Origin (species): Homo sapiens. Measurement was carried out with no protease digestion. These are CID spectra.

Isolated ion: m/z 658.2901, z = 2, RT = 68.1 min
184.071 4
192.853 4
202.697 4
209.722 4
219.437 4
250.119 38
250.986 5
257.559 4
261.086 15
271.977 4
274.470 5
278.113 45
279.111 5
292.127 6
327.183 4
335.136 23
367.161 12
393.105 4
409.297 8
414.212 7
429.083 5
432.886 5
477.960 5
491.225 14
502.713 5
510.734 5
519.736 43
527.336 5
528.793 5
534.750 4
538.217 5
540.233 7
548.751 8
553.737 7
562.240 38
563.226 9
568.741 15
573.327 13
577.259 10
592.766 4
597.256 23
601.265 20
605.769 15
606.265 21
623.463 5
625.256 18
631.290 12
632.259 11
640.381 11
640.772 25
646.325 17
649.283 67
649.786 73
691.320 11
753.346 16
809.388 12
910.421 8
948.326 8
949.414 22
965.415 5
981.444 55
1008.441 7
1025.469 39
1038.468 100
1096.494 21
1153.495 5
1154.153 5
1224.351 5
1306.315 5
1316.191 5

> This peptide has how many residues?
Residue count: 13.

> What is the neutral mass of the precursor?
The neutral mass is 1314.566 Da, from (m/z − 1.00728) × 2.

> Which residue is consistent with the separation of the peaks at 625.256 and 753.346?
The distance between the peaks is 128.090, which fits the residue mass of lysine (K), 128.095.

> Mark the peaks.
367.161 y4
538.217 y6
625.256 y7
753.346 y8
981.444 y10
491.225 y10++
1038.468 y11
519.736 y11++
601.265 y12++
278.113 b2
335.136 b3
563.226 b5
691.320 b6
949.414 b9
1096.494 b10
548.751 b10++
1153.495 b11
577.259 b11++
605.769 b12++
510.734 y11-H2O++
592.766 y12-NH3++
261.086 b2-NH3
540.233 b10-NH3++
568.741 b11-NH3++
597.256 b12-NH3++
250.119 a2
649.283 prec-H2O++
649.786 prec-NH3++
606.265 b12++ iso1

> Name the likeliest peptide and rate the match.
1) NYGPMKSGNFGGS | 99%